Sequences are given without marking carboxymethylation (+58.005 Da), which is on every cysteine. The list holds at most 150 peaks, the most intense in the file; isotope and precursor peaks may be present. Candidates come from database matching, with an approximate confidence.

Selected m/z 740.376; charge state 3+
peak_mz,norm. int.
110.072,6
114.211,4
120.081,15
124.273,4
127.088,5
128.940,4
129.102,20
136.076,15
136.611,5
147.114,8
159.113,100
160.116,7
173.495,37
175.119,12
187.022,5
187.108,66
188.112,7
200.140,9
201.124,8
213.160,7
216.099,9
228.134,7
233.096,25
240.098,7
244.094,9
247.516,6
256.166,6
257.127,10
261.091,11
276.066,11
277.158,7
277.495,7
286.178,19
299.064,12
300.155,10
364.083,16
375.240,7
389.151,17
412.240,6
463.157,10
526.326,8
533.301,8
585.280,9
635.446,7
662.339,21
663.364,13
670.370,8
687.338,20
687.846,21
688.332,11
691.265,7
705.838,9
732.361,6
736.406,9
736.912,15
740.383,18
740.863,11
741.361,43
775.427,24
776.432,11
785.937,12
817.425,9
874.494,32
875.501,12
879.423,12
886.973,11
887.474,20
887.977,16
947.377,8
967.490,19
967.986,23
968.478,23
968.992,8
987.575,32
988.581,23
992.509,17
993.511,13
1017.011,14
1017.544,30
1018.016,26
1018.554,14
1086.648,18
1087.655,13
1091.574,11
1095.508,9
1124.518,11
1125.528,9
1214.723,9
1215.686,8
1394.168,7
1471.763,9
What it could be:
* SVVCSDVEQQVIVIEEEKK 0.99
Theoretical neutral mass: 2218.1039 Da
Share of listed intensity explained: 47%
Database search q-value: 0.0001
Organism: Homo sapiens
Measured neutral mass: 2218.106 Da
Identified fragments: y1 at 147.11, y4 at 533.30, y5 at 662.34, y6 at 775.43, y7 at 874.49, y8 at 987.58, y9 at 1086.65, y10 at 1214.72, y12^2+ at 736.41, y13^2+ at 785.94, y15^2+ at 886.97, y16^2+ at 967.49, y17^2+ at 1017.01, b2 at 187.11, b3 at 286.18, y1-18 at 129.10, y11-17^2+ at 663.36, a2 at 159.11, precursor^3+ at 740.38, int CSD at 364.08, a2 M+1 at 160.12, b2 M+1 at 188.11, y12^2+ M+1 at 736.91, y6 M+1 at 776.43, y7 M+1 at 875.50, y15^2+ M+1 at 887.47, y15^2+ M+2 at 887.98, y16^2+ M+1 at 967.99, y8 M+1 at 988.58, y9 M+1 at 1087.66

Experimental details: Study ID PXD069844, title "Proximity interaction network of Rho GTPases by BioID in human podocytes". Origin (species): Homo sapiens. Recorded for this sample: material: immortalized podocytes, streptavidin pulldown; treatment: BioID bait Cdc42; genotype: wild type. Enzyme used for proteolysis: trypsin. Source instrument: Orbitrap Fusion.